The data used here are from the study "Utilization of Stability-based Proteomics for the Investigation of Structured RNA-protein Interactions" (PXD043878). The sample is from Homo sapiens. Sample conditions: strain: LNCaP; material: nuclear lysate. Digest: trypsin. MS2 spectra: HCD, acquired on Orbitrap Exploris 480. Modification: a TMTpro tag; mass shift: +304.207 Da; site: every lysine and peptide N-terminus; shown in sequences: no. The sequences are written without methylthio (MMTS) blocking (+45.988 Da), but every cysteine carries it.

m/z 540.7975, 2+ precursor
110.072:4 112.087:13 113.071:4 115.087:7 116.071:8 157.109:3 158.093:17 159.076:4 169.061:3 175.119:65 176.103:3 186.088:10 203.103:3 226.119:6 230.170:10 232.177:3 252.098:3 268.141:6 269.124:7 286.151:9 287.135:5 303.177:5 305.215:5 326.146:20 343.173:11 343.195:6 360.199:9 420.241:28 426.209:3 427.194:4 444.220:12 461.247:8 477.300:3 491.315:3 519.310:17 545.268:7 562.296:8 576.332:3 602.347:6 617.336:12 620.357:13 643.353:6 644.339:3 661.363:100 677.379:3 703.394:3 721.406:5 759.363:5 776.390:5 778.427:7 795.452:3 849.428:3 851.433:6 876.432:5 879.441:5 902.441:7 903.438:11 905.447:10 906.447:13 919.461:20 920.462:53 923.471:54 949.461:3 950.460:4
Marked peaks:
y1 +R	175.12
y2 +Q	303.18
y3 +G	360.20
y4 +T	461.25
y5 +T	562.30
y6 +V	661.36
b1 +D	420.24
b2 +V	519.31
b3 +T	620.36
b4 +T	721.41
b5 +G	778.43
y1-H2O	157.11
y1-NH3	158.09
y2-NH3	286.15
y3-NH3	343.17
y4-NH3	444.22
y5-NH3	545.27
y6-H2O	643.35
y6-NH3	644.34
b3-H2O	602.35
b4-H2O	703.39
a2	491.32
int. TG	159.08
int. GQ	186.09
int. TT	203.10
int. TGQ-H2O	269.12
int. TGQ	287.14
imm R-NH3	112.09
whole tag	305.22
Call: DVTTGQR
Reliability: 99%
Modified residues: only the fixed ones | Elemental formula: C38[13C]7H78N12[15N]2O16 | Theoretical neutral mass: 1079.5896 Da | Mass error: -8.4 ppm | Measured neutral mass: 1079.580 Da | Residues the ladder does not order: none